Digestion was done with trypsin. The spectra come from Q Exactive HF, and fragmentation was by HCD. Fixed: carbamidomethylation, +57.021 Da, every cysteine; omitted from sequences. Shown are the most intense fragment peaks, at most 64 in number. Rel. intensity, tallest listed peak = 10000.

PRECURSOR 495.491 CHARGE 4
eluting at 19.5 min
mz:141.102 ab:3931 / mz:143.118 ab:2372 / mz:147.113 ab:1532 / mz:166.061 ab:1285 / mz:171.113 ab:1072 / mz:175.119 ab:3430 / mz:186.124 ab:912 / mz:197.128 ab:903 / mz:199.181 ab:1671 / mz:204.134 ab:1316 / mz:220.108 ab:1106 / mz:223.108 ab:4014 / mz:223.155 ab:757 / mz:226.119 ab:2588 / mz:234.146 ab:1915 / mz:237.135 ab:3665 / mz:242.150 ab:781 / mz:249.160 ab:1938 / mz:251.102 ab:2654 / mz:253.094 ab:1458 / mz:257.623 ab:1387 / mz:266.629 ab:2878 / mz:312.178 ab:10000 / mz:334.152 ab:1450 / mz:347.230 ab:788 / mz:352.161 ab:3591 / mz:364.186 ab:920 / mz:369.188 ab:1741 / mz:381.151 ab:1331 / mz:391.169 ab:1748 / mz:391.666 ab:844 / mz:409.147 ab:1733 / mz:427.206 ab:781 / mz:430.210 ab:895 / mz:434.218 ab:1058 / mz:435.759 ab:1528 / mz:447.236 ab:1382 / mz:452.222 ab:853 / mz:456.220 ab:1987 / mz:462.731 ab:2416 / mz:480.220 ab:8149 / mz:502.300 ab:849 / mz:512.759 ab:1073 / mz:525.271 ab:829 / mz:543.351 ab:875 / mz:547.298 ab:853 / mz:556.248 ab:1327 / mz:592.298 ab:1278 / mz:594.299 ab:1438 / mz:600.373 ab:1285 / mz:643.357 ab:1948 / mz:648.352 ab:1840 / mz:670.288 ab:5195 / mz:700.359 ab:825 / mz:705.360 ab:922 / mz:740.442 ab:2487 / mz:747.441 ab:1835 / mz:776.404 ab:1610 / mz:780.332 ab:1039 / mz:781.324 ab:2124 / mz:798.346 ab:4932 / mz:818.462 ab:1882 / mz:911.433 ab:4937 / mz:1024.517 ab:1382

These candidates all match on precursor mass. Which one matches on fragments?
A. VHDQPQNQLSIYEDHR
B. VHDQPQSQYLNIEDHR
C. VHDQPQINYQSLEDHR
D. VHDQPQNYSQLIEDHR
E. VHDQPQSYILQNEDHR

VHDQPQSYILQNEDHR, choice E.

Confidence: 0.99
Peaks accounted for: 175.119 (y1), 223.108 (internal SY-CO), 226.119 (internal QP), 237.135 (b2), 242.150 (internal LQ), 251.102 (internal SY), 253.094 (internal HD), 312.178 (y2), 334.152 (b3-H2O), 352.161 (b3), 364.186 (internal SYI), 381.151 (internal HDQ), 391.169 (y6-NH3++), 427.206 (y3), 452.222 (a4), 456.220 (y7++), 480.220 (b4), 512.759 (y8++), 556.248 (y4), 594.299 (y9++), 670.288 (y5), 780.332 (y6-H2O), 781.324 (y6-NH3), 798.346 (y6), 911.433 (y7), 1024.517 (y8)